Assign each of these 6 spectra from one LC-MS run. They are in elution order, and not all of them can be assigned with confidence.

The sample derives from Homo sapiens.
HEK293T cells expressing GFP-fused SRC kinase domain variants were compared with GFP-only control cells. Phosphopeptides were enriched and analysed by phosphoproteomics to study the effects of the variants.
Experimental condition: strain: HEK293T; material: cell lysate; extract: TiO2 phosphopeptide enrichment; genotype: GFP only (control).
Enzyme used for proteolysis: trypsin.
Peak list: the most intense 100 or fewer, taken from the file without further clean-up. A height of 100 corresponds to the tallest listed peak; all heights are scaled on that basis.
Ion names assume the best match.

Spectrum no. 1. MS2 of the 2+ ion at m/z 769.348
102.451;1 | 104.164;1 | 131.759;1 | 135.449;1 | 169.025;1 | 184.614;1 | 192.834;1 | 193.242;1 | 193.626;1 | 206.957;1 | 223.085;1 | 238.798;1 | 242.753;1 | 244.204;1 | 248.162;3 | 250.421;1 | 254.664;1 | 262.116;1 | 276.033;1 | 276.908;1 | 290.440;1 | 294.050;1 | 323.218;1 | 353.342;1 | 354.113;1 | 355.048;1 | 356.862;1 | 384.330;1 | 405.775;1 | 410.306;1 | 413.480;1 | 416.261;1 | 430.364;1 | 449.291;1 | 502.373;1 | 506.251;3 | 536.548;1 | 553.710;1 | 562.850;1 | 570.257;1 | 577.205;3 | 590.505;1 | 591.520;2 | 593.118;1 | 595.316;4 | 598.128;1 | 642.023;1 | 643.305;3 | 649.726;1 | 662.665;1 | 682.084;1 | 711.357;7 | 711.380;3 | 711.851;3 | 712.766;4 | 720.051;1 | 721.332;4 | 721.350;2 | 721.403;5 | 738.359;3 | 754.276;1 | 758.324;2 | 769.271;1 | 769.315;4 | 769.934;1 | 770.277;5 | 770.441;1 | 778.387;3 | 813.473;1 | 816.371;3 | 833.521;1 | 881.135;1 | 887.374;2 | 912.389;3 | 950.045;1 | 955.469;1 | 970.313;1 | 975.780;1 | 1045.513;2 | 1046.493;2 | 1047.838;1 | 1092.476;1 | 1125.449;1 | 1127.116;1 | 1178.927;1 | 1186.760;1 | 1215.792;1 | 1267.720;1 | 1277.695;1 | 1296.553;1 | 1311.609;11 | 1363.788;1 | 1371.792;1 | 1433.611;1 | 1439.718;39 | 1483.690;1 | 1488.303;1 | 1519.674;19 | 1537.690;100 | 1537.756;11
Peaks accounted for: 1537.690 = parent, 1311.609 = y11-H3PO4, 248.162 = y2, 643.305 = y5, 506.251 = y4, 758.324 = y6, 887.374 = y7
Suggested sequence: KNS[Phospho]LKEDHEETK (prob. 0.90)
Stretches of unproven order: K1-K5, T11-K12

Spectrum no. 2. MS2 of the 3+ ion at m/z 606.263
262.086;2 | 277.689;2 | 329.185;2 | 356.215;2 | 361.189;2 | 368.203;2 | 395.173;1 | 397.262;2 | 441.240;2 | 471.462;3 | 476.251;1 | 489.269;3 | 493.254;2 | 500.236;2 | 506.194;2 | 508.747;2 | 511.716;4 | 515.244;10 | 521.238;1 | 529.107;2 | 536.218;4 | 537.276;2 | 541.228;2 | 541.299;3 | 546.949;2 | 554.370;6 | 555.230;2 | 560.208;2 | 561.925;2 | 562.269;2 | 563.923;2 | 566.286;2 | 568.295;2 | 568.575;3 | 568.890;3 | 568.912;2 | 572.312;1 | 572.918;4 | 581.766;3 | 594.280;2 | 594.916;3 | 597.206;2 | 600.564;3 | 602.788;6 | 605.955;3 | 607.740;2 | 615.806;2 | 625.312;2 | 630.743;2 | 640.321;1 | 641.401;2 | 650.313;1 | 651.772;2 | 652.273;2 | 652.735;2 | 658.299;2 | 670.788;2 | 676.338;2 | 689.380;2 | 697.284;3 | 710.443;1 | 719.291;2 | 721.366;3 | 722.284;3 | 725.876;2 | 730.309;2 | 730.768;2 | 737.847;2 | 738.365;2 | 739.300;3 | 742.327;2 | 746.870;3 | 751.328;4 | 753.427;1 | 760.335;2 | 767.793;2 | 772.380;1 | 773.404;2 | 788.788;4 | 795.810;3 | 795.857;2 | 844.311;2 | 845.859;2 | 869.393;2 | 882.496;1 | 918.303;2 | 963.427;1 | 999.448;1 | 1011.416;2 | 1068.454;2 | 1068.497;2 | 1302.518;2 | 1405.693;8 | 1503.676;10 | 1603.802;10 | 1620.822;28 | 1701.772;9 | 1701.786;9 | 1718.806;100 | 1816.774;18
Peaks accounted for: 1816.774 = parent, 1503.676 = b13, 515.244 = b5, 1405.693 = b13-H3PO4, 602.788 = y10-H3PO4++, 554.370 = y5-H3PO4, 721.366 = y6-H3PO4, 652.273 = y10++ M+1, 795.857 = y14-H3PO4++, 537.276 = y4-H2O, 361.189 = y6-H3PO4++, 651.772 = y10++, 329.185 = b3, 277.689 = y5-H3PO4++, 1302.518 = y10, 594.280 = b6-H2O, 869.393 = b8, 760.335 = y13-H3PO4++
Suggested sequence: KAEGEPQEES[Phospho]PLKS[Phospho]K (prob. 0.99)
Stretches of unproven order: K1-E3, G4-E5, P6-E8, E9-K13, S14-K15

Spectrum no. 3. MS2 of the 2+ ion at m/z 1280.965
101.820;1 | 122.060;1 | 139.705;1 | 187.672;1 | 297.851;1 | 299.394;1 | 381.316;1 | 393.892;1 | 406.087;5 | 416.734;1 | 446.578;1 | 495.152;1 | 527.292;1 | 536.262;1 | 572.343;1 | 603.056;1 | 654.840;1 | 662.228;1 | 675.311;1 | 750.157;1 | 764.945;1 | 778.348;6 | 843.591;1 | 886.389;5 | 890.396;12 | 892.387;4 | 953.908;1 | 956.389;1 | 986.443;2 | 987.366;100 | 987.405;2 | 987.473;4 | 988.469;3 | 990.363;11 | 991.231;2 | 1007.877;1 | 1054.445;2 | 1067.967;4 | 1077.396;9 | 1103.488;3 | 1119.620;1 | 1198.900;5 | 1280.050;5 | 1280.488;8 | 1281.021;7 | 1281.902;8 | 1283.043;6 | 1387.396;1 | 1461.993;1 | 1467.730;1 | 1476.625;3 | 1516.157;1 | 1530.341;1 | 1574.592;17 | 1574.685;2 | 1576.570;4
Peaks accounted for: 1198.900 = b20-H2O++, 956.389 = b8
Suggested sequence: SHDEDSERC[Carbamidomethyl]SDDGDNFFSFS[Phospho]K (prob. 0.25); or SHDEDSERC[Carbamidomethyl]SDDGDNFFS[Phospho]FSK (prob. 0.20); or S[Phospho]HDEDSERC[Carbamidomethyl]SDDGDNFFSFSK (prob. 0.10)

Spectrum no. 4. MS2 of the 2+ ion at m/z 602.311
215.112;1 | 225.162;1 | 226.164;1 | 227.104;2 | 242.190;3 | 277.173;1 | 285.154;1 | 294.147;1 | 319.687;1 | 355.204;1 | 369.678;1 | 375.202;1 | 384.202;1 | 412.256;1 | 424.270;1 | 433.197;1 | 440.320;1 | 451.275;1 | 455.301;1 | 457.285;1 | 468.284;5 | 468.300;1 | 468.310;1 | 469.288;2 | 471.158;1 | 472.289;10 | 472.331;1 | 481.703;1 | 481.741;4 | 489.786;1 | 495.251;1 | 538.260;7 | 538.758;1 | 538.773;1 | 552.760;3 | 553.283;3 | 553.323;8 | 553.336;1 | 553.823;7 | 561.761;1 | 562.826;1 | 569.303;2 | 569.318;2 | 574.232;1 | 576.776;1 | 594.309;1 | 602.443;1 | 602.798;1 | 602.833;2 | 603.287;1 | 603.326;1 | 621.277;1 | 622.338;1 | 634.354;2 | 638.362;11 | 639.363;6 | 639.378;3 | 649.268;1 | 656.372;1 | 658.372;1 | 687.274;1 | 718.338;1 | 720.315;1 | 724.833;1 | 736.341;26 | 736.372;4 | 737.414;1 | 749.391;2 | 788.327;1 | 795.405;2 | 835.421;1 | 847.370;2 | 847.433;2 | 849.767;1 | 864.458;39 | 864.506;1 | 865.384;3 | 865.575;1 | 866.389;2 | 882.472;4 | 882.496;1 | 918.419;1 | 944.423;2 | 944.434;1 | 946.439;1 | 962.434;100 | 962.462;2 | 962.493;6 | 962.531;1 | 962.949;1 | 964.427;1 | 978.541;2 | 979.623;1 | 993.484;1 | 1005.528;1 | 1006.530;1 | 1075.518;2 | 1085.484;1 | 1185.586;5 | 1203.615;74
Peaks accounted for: 962.434 = y8, 1203.615 = parent, 864.458 = y8-H3PO4, 736.341 = y6, 638.362 = y6-H3PO4, 472.289 = y4, 553.323 = parent-H3PO4++, 553.823 = parent-H3PO4++ M+1, 538.260 = y9++, 639.363 = y6-H3PO4 M+1, 468.284 = b4, 242.190 = b2, 865.384 = y7, 634.354 = b6-H3PO4, 944.423 = y8-H2O, 469.288 = b4 M+1, 1075.518 = y9, 847.370 = y7-H2O, 227.104 = internal PE, 866.389 = y7 M+1, 538.758 = y9++ M+1, 621.277 = y5-H2O, 319.687 = y6-H3PO4++, 718.338 = y6-H2O, 384.202 = y7-H3PO4++, 225.162 = b2-NH3, 687.274 = internal PEPS[Phospho]PV, 433.197 = y7++
Suggested sequence: KIPEPS[Phospho]PVTR (prob. 0.99)
Stretches of unproven order: P5-S6, P7-R10

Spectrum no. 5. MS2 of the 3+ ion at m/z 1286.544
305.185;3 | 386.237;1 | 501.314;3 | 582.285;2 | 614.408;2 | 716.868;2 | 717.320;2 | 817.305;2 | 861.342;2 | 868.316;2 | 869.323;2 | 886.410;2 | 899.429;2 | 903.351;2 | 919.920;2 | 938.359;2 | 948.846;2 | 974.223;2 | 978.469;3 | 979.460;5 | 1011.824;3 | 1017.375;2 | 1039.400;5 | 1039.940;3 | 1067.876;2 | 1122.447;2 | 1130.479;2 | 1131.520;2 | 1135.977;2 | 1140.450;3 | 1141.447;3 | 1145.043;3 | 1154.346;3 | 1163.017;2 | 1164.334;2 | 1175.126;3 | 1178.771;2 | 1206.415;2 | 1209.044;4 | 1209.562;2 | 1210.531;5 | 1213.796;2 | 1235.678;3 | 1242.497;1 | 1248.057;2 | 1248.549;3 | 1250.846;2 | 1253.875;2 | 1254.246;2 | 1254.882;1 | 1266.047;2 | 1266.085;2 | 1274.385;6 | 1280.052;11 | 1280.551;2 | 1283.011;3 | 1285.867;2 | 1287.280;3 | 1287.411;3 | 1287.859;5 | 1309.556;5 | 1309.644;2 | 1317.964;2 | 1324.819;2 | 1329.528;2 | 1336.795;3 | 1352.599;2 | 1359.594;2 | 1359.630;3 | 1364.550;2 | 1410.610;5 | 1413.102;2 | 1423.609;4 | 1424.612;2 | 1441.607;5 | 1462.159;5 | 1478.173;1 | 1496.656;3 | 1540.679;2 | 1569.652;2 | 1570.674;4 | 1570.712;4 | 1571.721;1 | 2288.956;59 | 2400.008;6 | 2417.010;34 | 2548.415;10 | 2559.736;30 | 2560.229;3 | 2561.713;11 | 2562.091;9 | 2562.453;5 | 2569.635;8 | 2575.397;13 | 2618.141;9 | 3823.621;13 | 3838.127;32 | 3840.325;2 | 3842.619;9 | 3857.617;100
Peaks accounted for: 3857.617 = parent, 2288.956 = y21, 2417.010 = y22, 2400.008 = y22-NH3, 1441.607 = b14, 1039.400 = b10, 1423.609 = b14-H2O, 1140.450 = b11, 305.185 = y3, 1141.447 = b11 M+1, 938.359 = b9, 903.351 = y8, 1424.612 = b14-H2O M+1, 1135.977 = y21-H2O++, 1122.447 = b11-H2O, 1253.875 = parent-H3PO4+++, 1130.479 = y10, 1329.528 = y12-NH3, 1569.652 = b15, 861.342 = y16++, 1017.375 = y9, 1359.594 = y25++, 1242.497 = y11-NH3
Suggested sequence: TC[Carbamidomethyl]ESSNTSATTTSIQPNLENSNSSSELNSSQS[Phospho]ESAK (prob. 0.35); or TC[Carbamidomethyl]ESSNTSATTTSIQPNLENSNSSSELNSS[Phospho]QSESAK (prob. 0.30); or TC[Carbamidomethyl]ESSNTSATTTSIQPNLENSNSSSELNS[Phospho]SQSESAK (prob. 0.20)

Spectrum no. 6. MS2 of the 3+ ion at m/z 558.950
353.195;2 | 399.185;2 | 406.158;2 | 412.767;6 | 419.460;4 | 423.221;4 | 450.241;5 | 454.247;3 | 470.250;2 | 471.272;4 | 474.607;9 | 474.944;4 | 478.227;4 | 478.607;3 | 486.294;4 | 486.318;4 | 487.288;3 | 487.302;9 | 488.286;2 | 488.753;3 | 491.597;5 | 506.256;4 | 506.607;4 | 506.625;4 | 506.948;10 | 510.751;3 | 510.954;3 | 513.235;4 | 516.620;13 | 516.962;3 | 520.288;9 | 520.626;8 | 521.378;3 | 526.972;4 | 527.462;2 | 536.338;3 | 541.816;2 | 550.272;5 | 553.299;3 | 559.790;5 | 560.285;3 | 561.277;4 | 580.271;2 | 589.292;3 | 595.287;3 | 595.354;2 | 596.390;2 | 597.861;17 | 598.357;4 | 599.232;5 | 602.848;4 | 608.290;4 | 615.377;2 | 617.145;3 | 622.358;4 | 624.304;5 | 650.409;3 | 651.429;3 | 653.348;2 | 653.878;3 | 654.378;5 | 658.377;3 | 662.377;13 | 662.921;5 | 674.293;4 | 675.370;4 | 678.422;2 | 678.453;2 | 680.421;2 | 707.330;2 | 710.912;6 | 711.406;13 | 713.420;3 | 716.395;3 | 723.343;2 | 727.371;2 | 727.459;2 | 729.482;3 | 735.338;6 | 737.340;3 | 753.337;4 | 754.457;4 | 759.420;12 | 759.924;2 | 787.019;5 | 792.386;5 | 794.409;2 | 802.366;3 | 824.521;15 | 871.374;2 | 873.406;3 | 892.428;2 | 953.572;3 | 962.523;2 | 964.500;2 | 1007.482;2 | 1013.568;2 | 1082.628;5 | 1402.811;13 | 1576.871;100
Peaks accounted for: 597.861 = y10++, 824.521 = y7, 662.377 = y11++, 1402.811 = y12-H2O, 710.912 = y12++, 412.767 = y7++, 624.304 = b6-H3PO4, 753.337 = b7-H3PO4, 598.357 = y10++ M+1, 486.294 = y4, 595.287 = b10++, 953.572 = y8, 653.878 = y11-NH3++, 596.390 = y5-H2O, 794.409 = y13++
Suggested sequence: SS[Phospho]PEIQEPIKPLEK (prob. 0.85); or S[Phospho]SPEIQEPIKPLEK (prob. 0.10)
Stretches of unproven order: I5-Q6, P8-K10, P11-K14